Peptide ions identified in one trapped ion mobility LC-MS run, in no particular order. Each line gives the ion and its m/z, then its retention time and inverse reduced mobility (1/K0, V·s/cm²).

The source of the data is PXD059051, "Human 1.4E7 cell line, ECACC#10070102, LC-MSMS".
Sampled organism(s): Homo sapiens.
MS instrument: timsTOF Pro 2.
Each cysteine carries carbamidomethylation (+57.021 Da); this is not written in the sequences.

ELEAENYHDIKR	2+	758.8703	11.2	1.003
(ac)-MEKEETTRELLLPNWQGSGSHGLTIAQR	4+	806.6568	33.8	1.017
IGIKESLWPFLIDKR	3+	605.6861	37.6	0.877
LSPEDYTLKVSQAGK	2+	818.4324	23.1	1.037
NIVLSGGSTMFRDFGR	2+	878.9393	33.6	1.143
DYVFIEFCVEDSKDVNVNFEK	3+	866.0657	39.0	1.016
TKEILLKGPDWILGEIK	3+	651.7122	36.8	0.858
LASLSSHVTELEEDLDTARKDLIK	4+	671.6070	39.0	0.891
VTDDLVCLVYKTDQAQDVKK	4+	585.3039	31.0	0.832
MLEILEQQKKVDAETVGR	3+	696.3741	25.7	0.908
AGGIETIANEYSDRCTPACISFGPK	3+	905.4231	33.0	0.973
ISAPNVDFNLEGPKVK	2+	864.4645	29.7	1.099
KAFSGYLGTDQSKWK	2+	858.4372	19.2	1.066
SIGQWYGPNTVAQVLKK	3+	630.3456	34.0	0.887
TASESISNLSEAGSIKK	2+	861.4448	17.9	1.107
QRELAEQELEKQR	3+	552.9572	10.7	0.812
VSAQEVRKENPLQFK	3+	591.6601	18.4	0.841
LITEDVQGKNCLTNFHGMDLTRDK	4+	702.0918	27.3	0.909
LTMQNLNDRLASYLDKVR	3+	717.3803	36.1	0.938
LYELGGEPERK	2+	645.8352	14.3	0.937
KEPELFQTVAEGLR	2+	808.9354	33.7	1.030
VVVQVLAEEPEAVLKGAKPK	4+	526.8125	32.1	0.816
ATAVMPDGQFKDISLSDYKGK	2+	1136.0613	28.2	1.240